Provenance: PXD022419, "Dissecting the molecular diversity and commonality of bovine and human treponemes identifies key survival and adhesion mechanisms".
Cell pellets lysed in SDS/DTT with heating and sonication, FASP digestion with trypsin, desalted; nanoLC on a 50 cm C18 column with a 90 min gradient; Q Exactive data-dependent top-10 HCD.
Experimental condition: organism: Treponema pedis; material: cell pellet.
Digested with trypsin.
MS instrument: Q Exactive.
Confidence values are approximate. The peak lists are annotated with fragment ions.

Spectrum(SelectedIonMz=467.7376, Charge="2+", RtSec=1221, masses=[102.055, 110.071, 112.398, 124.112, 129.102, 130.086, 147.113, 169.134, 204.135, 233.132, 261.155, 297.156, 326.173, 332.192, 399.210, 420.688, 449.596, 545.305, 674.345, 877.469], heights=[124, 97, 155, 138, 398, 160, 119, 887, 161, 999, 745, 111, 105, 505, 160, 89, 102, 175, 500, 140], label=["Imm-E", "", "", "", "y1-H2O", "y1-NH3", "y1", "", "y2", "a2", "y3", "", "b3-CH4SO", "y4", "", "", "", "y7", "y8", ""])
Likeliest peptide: M[Oxidation]IEGGVAGGK
Est. probability: 99%
Alternatives: nothing close
Modified residues: oxidation on M1 | Elemental formula: C38H67N11O14S | Precursor mass error: +1.8 ppm | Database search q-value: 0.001